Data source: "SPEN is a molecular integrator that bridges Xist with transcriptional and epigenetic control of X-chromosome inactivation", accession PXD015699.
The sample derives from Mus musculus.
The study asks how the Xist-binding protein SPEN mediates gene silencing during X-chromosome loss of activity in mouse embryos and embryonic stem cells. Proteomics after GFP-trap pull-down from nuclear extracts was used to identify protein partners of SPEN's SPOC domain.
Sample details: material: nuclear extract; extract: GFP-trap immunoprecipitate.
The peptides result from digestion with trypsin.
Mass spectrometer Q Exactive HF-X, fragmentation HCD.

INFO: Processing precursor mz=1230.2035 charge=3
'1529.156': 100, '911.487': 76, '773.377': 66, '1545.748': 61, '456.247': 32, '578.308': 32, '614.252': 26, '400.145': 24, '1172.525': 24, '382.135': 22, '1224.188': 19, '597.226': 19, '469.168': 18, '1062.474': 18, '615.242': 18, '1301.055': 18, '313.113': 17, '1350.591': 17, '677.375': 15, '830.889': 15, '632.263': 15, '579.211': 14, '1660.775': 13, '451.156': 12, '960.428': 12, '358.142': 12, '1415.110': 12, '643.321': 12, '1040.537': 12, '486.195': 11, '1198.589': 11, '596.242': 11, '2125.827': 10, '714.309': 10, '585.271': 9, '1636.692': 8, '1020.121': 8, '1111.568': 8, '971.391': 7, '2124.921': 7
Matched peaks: y5 578.31 | y6 +V 677.38 | y8 +PH 911.49 | y8 2+ 456.25 | y9 +E 1040.54 | y10 +A 1111.57 | y11 +S 1198.59 | y12 2+ +S 643.32 | y14 +PY 1545.75 | y14 2+ 773.38 | y15 +D 1660.78 | y15 2+ 830.89 | y18 2+ +GSD 960.43 | y20 2+ +GF 1062.47 | y22 2+ +GY 1172.53 | y24 2+ +QE 1301.06 | y25 2+ +V 1350.59 | y26 2+ +E 1415.11 | y28 2+ +PM 1529.16 | y30 2+ +SQ 1636.69 | b7 632.26 | b4-NH3 313.11 | b5-NH3 400.15 | b6-H2O 486.20 | b7-H2O 614.25 | b7-NH3 615.24 | b10-H2O 971.39 | b21-H2O 2125.83 | p-H2O 3+ 1224.19 | PME internal 358.14 | PMEVQ internal 585.27 | PMEVQE internal 714.31
Call: QGSGSSQPMEVQEGYGFGSDDPYSSAEPHVSGMKR
Certainty: secure
Mods: none
Chemical formula: C154H230N44O58S2
Intensity explained: 87%
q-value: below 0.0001
Source protein: Transcription intermediary factor 1-beta (Trim28, Q62318)
Location: 436-470
Species: Mus musculus